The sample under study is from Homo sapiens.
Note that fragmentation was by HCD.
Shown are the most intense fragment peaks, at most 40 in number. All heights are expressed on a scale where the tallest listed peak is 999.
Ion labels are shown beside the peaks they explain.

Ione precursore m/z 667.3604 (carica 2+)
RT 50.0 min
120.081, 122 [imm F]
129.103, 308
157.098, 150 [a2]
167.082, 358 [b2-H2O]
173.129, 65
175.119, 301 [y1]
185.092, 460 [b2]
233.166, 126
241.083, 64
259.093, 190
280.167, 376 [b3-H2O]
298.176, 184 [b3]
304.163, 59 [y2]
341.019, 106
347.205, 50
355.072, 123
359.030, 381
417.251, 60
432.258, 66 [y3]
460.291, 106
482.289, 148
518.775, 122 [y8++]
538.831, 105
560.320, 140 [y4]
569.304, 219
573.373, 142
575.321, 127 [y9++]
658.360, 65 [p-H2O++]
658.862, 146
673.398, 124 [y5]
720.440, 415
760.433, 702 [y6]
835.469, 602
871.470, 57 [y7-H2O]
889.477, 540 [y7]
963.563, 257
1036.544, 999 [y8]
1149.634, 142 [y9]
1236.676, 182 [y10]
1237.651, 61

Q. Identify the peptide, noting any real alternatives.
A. PSIFESLQKER
Probability: 0.99
Competing matches: n/a

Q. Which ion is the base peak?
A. The identity of the m/z 1036.544 peak is y8: the last 8 residues (FESLQKER), charge 1+.

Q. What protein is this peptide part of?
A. RuvB-like 1 (RUVBL1, Q9Y265), residues 174 to 184.

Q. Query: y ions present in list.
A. y1, y2, y3, y4, y5, y6, y7, y8, y9 and y10.